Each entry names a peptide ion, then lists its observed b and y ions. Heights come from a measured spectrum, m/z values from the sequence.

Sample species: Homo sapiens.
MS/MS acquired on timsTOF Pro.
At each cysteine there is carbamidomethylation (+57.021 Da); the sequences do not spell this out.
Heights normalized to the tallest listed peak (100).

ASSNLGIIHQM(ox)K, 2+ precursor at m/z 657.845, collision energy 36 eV
294.148	57	y2
360.151	35	b4
422.207	48	y3
473.235	100	b5
559.266	52	y4
672.350	74	y5
785.434	47	y6
842.455	81	y7
893.484	57	b9
955.539	58	y8
1069.582	25	y9
1243.646	43	y11

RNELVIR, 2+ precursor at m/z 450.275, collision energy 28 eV
271.151	14	b2
288.203	32	y2
387.271	20	y3
400.194	41	b3
500.355	34	y4
513.278	55	b4
612.346	100	b5
629.398	29	y5
725.430	37	b6
743.441	56	y6

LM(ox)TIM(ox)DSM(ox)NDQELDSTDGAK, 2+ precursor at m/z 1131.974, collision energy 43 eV
261.127	98	b2
275.171	80	y3
362.174	50	b3
390.198	27	y4
475.258	40	b4
491.246	75	y5
578.278	94	y6
622.294	100	b5
693.305	50	y7
737.321	73	b6
806.389	48	y8
824.353	31	b7
935.432	36	y9
971.388	14	b8
1063.490	38	y10
1085.431	65	b9
1178.517	29	y11
1292.560	38	y12
1457.559	16	b12
1526.628	14	y14
1570.643	41	b13
1641.654	43	y15

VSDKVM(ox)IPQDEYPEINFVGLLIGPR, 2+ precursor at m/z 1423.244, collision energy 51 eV
302.135	42	b3
329.193	100	y3
529.298	29	b5
668.445	8	y6
676.333	42	b6
789.417	41	b7
1129.556	22	b10
1421.662	41	b12
1424.826	34	y13